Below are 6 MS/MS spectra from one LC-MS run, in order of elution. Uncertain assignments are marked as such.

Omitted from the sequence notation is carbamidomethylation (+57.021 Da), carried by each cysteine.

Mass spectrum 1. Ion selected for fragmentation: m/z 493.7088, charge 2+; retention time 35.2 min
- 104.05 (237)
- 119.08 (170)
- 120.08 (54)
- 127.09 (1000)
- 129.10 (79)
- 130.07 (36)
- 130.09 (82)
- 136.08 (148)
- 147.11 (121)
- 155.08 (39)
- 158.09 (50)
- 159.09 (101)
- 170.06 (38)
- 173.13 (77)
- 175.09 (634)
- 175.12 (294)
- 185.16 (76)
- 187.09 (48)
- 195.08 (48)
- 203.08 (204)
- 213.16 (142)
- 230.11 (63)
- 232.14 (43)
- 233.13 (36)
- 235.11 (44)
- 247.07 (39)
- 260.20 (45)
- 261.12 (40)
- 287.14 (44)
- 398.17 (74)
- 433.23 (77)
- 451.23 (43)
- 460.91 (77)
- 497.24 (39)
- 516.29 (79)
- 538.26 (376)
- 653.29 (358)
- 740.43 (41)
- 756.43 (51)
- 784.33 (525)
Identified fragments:
* 175.12 = y1
* 451.23 = y3
* 538.26 = y4
* 653.29 = y5
* 784.33 = y6
* 203.08 = b2
* 158.09 = y1-NH3
* 287.14 = y2-NH3
* 261.12 = y4-NH3++
* 175.09 = a2
* 235.11 = SF internal
* 247.07 = MD internal
* 104.05 = imm M
* 120.08 = imm F
Leading candidate: AMMDSFER
Est. probability: 99%

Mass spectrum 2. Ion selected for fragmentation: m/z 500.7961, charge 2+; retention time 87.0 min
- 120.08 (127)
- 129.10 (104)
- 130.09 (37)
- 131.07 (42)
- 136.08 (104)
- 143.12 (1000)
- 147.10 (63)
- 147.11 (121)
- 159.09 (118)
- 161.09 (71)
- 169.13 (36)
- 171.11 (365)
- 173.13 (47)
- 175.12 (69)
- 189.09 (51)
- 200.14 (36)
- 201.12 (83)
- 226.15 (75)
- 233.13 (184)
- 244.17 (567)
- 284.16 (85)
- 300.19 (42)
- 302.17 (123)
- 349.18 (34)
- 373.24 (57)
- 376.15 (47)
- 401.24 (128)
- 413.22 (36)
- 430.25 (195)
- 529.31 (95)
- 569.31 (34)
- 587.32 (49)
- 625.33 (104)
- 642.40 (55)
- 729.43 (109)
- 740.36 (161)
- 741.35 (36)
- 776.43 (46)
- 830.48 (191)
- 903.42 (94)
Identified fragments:
* 147.11 = y1
* 244.17 = y2
* 430.25 = y3
* 529.31 = y4
* 642.40 = y5
* 729.43 = y6
* 830.48 = y7
* 171.11 = b2
* 129.10 = y1-H2O
* 130.09 = y1-NH3
* 226.15 = y2-H2O
* 413.22 = y3-NH3
* 143.12 = a2
* 161.09 = TS-CO internal
* 173.13 = VT-CO internal
* 189.09 = TS internal
* 201.12 = VT internal
* 284.16 = TSL-H2O internal
* 300.19 = SLV internal
* 302.17 = TSL internal
* 401.24 = VTSL internal
* 159.09 = imm W
Leading candidate: AVTSLVWPK
Est. probability: 99%

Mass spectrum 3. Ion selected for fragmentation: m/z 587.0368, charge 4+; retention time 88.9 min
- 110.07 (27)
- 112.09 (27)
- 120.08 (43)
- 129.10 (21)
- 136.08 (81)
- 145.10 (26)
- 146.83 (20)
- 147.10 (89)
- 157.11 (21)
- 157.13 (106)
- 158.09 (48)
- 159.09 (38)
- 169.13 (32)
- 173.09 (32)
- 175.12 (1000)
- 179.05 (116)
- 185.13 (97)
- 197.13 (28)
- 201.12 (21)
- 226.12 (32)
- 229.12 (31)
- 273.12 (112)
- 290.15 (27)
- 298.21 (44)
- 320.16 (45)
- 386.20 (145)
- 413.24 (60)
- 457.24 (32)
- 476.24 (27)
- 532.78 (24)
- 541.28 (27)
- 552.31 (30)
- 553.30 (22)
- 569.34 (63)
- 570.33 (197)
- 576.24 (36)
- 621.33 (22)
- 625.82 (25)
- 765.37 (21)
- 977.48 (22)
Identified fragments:
* 175.12 = y1
* 541.28 = y5
* 765.37 = y7
* 532.78 = y10++
* 625.82 = y11++
* 157.11 = y1-H2O
* 158.09 = y1-NH3
* 201.12 = LS internal
* 110.07 = imm H
* 112.09 = imm R-NH3
* 136.08 = imm Y
* 159.09 = imm W
Leading candidate: EHPPEAQAYAWSVLSHHSAAR isolated at M+1
Est. probability: 65%

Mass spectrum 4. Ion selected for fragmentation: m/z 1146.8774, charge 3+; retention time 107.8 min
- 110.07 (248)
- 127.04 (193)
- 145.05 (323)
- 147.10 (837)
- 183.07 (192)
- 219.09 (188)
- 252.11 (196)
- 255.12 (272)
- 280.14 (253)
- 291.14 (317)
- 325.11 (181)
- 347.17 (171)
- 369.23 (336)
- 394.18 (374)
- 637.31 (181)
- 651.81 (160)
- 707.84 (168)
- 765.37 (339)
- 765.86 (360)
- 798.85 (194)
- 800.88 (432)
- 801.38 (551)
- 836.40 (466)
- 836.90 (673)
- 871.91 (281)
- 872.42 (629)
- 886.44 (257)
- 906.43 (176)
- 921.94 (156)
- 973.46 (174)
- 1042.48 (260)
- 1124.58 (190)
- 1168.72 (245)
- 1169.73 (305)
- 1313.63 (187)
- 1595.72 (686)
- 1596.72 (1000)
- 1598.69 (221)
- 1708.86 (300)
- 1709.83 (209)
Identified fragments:
* 369.23 = y3
* 886.44 = y7
* 973.46 = y8
* 1595.72 = y14
* 280.14 = b3
* 394.18 = b4
* 707.84 = b13++
* 765.37 = b14++
* 800.88 = b15++
* 836.40 = b16++
* 871.91 = b17++
* 110.07 = imm H
* 765.86 = b14++ M+1
* 801.38 = b15++ M+1
* 836.90 = b16++ M+1
* 872.42 = b17++ M+1
* 1596.72 = y14 M+1
Leading candidate: AAHNPEAVHNPYIDAAAVPSSGYMSPEYQPPR isolated at M+2
Est. probability: 80%
Other contenders: AAHNPEAVHN[+0.9840]PYIDAAAVPSSGYMSPEYQPPR isolated at M+1, 10%
The 1 Da shift has two readings: isotope or deamidation.

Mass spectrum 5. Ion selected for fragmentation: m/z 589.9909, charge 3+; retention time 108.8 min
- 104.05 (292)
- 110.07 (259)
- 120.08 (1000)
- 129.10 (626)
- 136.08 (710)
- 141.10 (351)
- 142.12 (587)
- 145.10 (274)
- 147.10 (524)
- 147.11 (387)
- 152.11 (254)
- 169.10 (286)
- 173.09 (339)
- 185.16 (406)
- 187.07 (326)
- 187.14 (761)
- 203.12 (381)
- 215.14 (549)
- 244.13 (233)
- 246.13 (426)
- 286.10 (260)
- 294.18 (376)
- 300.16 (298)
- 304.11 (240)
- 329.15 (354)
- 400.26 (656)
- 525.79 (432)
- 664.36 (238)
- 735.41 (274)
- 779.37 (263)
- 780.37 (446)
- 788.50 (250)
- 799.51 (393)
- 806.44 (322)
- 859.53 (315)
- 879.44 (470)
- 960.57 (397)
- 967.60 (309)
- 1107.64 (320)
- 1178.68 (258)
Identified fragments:
* 147.11 = y1
* 788.50 = y7
* 859.53 = y8
* 960.57 = y9
* 1107.64 = y10
* 1178.68 = y11
* 215.14 = b2
* 129.10 = y1-H2O
* 187.14 = a2
* 244.13 = TAA internal
* 286.10 = TSD-H2O internal
* 304.11 = TSD internal
* 120.08 = imm F
Leading candidate: LTSDTAAFTASIEALKK isolated at M+1
Est. probability: 90%

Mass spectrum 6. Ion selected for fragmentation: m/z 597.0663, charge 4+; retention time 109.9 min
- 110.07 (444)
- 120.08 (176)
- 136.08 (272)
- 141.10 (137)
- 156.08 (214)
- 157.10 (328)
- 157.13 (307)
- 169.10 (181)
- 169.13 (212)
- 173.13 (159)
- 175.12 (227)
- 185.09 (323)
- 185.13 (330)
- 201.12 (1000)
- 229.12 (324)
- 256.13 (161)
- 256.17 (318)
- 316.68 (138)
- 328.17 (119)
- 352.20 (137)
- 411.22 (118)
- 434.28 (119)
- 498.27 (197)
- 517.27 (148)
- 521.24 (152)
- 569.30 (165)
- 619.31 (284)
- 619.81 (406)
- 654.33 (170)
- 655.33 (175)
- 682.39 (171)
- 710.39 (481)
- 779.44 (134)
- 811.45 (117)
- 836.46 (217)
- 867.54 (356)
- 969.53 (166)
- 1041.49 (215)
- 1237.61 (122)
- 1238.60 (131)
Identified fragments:
* 175.12 = y1
* 517.27 = y5
* 654.33 = y6
* 1041.49 = y10
* 521.24 = y10++
* 1237.61 = y12
* 619.31 = y12++
* 185.09 = b2
* 256.13 = b3
* 157.10 = a2
* 256.17 = AAL internal
* 110.07 = imm H
* 619.81 = y12++ M+1
* 655.33 = y6 M+1
* 1238.60 = y12 M+1
Leading candidate: SPAAAALHALATAPVGCGLHAEAAR isolated at M+2
Est. probability: 90%

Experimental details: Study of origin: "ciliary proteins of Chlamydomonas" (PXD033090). Species sampled: Chlamydomonas reinhardtii. Experimental condition: strain: 21gr (CC-1690, mt+); genotype: wild type; material: cilia. Enzyme used for proteolysis: trypsin. Instrument: Q Exactive HF; fragmentation: HCD.